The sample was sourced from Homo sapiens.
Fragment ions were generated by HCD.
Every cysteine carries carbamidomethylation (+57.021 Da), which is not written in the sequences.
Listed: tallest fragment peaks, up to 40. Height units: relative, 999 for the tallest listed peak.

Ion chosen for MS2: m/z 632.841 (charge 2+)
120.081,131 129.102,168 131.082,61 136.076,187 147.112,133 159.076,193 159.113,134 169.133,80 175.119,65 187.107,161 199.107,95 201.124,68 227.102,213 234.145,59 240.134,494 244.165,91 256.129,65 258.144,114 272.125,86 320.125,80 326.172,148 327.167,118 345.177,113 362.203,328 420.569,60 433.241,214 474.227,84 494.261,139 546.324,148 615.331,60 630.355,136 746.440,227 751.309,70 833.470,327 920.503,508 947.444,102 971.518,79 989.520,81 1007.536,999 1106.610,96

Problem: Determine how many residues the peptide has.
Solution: 13 residues long.

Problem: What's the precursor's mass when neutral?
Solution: 1263.667 Da, which is the difference m/z − 1.00728 multiplied by 2.

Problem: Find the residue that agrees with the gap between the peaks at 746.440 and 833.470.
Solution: They sit 87.030 apart, and that matches serine (S) (residue mass 87.032).

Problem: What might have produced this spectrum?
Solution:
- ASVSSSLSLASQK (99%)

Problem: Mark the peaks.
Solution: 1007.536 = y10, 920.503 = y9, 240.134 = b3-H2O, 362.203 = y3, 833.470 = y8, 746.440 = y7, 433.241 = y4, 159.076 = b2, 129.102 = y1-H2O, 187.107 = int(SV), 546.324 = y5, 159.113 = int(SV-CO), 147.112 = y1, 327.167 = b4-H2O, 258.144 = b3, 345.177 = b4, 1106.610 = y11, 989.520 = y10-H2O, 201.124 = int(SL), 131.082 = a2

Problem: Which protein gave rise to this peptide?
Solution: Calcium/calmodulin-dependent protein kinase type 1D (CAMK1D, Q8IU85), residues 333 to 345.

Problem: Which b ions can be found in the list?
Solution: b2, b3 and b4.